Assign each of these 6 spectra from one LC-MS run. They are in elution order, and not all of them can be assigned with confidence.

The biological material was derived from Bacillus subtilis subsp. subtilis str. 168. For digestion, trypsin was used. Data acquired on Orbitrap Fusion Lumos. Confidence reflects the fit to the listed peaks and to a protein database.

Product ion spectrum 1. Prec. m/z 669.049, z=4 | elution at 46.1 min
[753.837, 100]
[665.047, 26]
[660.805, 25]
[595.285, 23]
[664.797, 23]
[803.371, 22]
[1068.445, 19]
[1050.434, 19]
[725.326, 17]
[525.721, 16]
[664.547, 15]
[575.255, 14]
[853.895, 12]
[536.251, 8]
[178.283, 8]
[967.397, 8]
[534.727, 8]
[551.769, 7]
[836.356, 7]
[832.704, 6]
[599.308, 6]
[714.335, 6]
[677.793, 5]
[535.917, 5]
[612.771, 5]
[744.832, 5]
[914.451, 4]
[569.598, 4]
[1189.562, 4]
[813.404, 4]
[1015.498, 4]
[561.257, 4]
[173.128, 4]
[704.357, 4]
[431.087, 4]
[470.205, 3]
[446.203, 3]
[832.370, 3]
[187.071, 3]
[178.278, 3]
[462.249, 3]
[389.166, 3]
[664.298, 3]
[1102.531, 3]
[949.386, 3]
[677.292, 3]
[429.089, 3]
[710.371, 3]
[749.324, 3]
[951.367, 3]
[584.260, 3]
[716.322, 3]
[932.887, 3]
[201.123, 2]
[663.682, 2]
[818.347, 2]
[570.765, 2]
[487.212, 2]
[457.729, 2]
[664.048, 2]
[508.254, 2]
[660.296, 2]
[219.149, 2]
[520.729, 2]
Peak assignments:
- 462.25: y3+ +C[+71.0371]IR
- 599.31: y4+ +H
- 714.34: y5+ +D
- 813.40: y6+ +V
- 914.45: y7+ +T
- 457.73: y7++
- 1015.50: y8+ +T
- 508.25: y8++
- 1102.53: y9+ +S
- 551.77: y9++
- 1189.56: y10+ +S
- 595.29: y10++
- 660.81: y11++ +M
- 725.33: y12++ +E
- 753.84: y13++ +G
- 803.37: y14++ +V
- 535.92: y14+++
- 853.90: y15++ +T
- 569.60: y15+++
- 749.32: b6+
- 836.36: b7+ +S
- 967.40: b8+ +M
- 1068.45: b9+ +T
- 534.73: b9++
- 584.26: b10++ +V
- 612.77: b11++ +G
- 677.29: b12++ +E
- 716.32: y12-H2O++
- 744.83: y13-H2O++
- 818.35: b7-H2O+
- 949.39: b8-H2O+
- 1050.43: b9-H2O+
- 525.72: b9-H2O++
- 575.26: b10-H2O++
- 219.15: a2+
- 664.55: p-H2O++++
- 664.80: p-NH3++++
- 173.13: int. TV-CO
- 187.07: int. GE
- 201.12: int. TV
- 536.25: y14+++ M+1
- 665.05: p-NH3++++ M+1
Putative peptide: VFSHYDSMTVGEMSSTTVDHC[+71.0371]IR
Confidence: 90%
Other candidates: none

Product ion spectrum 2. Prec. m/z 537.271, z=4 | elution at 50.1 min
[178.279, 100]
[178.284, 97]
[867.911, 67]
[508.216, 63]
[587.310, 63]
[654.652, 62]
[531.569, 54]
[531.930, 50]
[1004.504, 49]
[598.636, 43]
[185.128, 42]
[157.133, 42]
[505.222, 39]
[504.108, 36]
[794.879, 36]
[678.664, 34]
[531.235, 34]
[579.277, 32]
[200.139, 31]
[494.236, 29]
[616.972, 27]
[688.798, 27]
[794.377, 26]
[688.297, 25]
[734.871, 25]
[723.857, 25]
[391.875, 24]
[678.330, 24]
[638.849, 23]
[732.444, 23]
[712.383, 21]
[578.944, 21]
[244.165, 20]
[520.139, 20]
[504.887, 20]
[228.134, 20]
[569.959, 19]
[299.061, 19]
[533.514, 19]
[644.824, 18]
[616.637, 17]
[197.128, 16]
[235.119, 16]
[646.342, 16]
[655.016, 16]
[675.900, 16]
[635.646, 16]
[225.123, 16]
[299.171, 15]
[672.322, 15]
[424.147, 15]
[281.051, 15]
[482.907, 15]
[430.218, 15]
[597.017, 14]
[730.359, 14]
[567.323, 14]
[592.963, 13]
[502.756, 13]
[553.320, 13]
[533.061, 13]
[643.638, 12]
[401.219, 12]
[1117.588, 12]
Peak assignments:
- 1004.50: y8+
- 502.76: y8++
- 1117.59: y9+ +I
- 794.38: y13++
- 867.91: y14++ +F
- 578.94: y14+++
- 616.64: y15+++ +L
- 654.65: y16+++ +N
- 678.33: y17+++ +A
- 185.13: b2+ +IA
- 299.17: b3+ +N
- 157.13: a2+
- 579.28: y14+++ M+1
- 616.97: y15+++ M+1
- 678.66: y17+++ M+1
- 794.88: y13++ M+1
Putative peptide: IANLFEGM[Oxidation]HIPTTEDWKK
Confidence: 90%
Other candidates: none

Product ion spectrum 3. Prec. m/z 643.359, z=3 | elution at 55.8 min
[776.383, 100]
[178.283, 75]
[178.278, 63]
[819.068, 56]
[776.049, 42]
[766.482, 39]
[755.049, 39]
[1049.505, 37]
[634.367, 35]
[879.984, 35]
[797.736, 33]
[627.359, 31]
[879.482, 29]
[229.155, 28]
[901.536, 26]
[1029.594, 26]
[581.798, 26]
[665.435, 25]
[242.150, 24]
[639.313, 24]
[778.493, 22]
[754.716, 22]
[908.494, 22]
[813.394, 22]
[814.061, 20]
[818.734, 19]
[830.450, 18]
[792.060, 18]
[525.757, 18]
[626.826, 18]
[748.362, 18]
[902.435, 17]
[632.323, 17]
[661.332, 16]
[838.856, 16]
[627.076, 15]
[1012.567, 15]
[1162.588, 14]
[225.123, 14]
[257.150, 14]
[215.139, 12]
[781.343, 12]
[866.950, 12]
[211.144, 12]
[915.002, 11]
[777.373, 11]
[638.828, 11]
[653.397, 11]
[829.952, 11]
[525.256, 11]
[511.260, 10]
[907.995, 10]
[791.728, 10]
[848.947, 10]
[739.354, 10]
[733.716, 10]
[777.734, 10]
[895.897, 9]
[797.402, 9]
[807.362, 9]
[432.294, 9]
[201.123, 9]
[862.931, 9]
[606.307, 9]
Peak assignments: none made
Putative peptide: not identified

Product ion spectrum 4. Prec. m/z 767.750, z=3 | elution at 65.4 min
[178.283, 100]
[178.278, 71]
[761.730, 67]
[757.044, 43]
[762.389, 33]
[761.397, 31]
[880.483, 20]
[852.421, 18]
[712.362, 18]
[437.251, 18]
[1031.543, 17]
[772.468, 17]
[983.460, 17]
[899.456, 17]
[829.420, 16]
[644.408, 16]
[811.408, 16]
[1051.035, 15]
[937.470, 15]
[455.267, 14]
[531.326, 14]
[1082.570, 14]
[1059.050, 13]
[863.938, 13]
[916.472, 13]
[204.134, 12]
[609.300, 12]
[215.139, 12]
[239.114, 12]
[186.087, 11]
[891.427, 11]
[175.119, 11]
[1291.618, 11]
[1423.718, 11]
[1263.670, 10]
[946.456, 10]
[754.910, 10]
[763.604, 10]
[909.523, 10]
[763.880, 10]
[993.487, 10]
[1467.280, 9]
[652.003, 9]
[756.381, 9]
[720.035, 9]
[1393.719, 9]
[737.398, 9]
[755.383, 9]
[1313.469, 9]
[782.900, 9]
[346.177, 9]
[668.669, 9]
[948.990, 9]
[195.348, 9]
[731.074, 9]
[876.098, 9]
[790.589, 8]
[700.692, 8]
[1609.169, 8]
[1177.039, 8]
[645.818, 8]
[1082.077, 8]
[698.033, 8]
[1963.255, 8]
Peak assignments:
- 175.12: y1+ +R
- 531.33: y5+
- 644.41: y6+ +I
- 772.47: y7+ +Q
- 909.52: y8+ +H
- 455.27: y8++
- 811.41: b6+
- 1263.67: b10+
- 829.42: b13++ +EHQ
- 891.43: b7-NH3+
- 756.38: b12-H2O++
Putative peptide: RPEEWLPLLEEHQISVVAR
Confidence: 90%
Other candidates: none

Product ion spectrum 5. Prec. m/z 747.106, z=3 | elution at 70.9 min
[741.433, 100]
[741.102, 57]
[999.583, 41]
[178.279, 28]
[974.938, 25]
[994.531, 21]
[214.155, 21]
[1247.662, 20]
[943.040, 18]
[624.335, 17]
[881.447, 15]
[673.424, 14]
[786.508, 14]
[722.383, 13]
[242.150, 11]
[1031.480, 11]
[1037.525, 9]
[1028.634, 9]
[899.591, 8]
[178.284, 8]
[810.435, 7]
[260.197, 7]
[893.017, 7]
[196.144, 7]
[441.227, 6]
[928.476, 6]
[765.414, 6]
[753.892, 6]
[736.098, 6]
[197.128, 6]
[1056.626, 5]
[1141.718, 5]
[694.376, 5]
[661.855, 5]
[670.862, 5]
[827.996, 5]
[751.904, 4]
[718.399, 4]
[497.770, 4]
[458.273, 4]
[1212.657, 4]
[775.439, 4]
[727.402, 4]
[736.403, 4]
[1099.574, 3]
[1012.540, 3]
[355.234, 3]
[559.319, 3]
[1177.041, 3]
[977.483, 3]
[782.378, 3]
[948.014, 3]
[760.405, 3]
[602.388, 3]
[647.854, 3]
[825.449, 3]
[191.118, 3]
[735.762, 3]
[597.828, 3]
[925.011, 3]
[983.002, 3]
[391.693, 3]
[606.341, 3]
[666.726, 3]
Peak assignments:
- 260.20: y2+ +LK
- 602.39: y5+ +QTL
- 673.42: y6+ +A
- 786.51: y7+ +I
- 899.59: y8+ +L
- 1028.63: y9+ +E
- 1141.72: y10+ +L
- 828.00: y14++
- 943.04: y16++ +TE
- 999.58: y17++ +L
- 666.73: y17+++
- 242.15: b2+ +QI
- 355.23: b3+ +L
- 606.34: b10++
- 670.86: b11++ +E
- 727.40: b12++ +L
- 597.83: b10-NH3++
- 661.86: b11-H2O++
- 718.40: b12-H2O++
- 775.44: b13-NH3++
- 925.01: b16-H2O++
- 214.16: a2+
- 741.10: p-H2O+++
- 741.43: p-NH3+++
Putative peptide: QILTENRDKLELIAQTLLK
Confidence: 99%
Other candidates: none

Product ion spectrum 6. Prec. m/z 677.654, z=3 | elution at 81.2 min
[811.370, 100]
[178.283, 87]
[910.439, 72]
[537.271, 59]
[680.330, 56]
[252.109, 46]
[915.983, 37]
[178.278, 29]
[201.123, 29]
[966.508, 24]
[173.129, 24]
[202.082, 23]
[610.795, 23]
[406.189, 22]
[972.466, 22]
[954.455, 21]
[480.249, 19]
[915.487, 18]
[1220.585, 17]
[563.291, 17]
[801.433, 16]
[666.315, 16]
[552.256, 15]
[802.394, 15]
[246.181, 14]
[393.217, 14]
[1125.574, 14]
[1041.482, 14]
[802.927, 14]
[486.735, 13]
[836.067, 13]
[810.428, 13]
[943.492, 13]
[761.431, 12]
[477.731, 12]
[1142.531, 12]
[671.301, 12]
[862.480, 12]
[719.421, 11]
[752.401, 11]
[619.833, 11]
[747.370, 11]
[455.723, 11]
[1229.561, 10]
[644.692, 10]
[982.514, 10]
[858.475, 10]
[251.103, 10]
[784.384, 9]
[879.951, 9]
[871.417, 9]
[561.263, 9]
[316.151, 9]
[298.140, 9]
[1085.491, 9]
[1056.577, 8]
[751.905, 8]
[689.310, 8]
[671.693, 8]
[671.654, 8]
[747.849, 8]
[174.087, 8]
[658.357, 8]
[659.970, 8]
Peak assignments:
- 680.33: y6+
- 811.37: y7+ +M
- 406.19: y7++
- 910.44: y8+ +V
- 455.72: y8++
- 1041.48: y9+ +M
- 1142.53: y10+ +T
- 1229.56: y11+ +S
- 202.08: b2+ +NS
- 689.31: b7+
- 802.39: b8+ +L
- 1220.59: b12+
- 747.37: y7-CH4SO+
- 671.30: b7-H2O+
- 784.38: b8-H2O+
- 871.42: b9-H2O+
- 972.47: b10-H2O+
- 174.09: a2+
- 671.65: p-H2O+++
Putative peptide: NSSTIDALSTMVMEGSM[Oxidation]IK
Confidence: 85%
Other candidates: none